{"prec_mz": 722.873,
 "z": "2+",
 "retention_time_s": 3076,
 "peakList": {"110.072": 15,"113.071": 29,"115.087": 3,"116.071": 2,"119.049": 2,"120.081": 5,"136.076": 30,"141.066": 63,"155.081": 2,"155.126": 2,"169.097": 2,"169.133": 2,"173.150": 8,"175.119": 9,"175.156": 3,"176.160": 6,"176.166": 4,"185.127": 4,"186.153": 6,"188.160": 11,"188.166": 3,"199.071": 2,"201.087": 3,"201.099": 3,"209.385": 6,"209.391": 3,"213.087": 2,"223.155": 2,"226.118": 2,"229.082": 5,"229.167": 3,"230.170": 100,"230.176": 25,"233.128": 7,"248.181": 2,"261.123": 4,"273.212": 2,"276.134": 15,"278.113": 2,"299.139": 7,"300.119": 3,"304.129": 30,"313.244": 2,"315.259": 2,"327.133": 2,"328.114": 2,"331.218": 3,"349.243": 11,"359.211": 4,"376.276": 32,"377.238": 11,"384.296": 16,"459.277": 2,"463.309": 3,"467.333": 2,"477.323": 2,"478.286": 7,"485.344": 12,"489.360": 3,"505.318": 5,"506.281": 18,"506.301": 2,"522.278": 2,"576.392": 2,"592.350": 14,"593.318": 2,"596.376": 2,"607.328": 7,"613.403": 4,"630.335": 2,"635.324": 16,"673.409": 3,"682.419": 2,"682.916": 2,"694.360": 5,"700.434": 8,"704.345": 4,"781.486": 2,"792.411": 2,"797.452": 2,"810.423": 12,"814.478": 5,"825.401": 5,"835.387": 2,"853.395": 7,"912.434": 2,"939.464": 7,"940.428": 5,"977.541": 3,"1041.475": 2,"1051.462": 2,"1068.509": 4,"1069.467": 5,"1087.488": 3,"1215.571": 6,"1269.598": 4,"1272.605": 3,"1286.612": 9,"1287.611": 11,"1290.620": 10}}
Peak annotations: 230.170 intact tag | 376.276 y1 | 506.281 b2 | 635.324 b3 | 592.350 y3 | 810.423 y5 | 349.243 a1 | 377.238 b1 | 939.464 y6 | 853.395 b5 | 478.286 a2 | 607.328 a3 | 940.428 b6 | 825.401 a5 | 120.081 imm F | 505.318 y2 | 1069.467 b7 | 1068.509 y7 | 704.345 b4-H2O | 1051.462 b7-H2O | 912.434 a6 | 1041.475 a7 | 792.411 y5-H2O | 835.387 b5-H2O
Peptide: (tmt)-FEESMSEK(tmt)
Assignment confidence: firm, 99%
Mods: a TMT 6/10/11-plex tag on the N-terminus and a TMT 6/10/11-plex tag on K8
Molecular formula: C57[13C]8H103N11[15N]2O21S
Bond coverage: 6 of 7
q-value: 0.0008
Source protein: Golgi apparatus protein 1 (GLG1, Q92896)
Residues: 343-350
Species: Homo sapiens

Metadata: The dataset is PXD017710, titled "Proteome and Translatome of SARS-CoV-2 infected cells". The sample analysed here came from Homo sapiens. Sample details: run type: fraction series; material: cells; fraction: 2. Cleaved with trypsin. MS/MS on Q Exactive HF, fragmentation by HCD.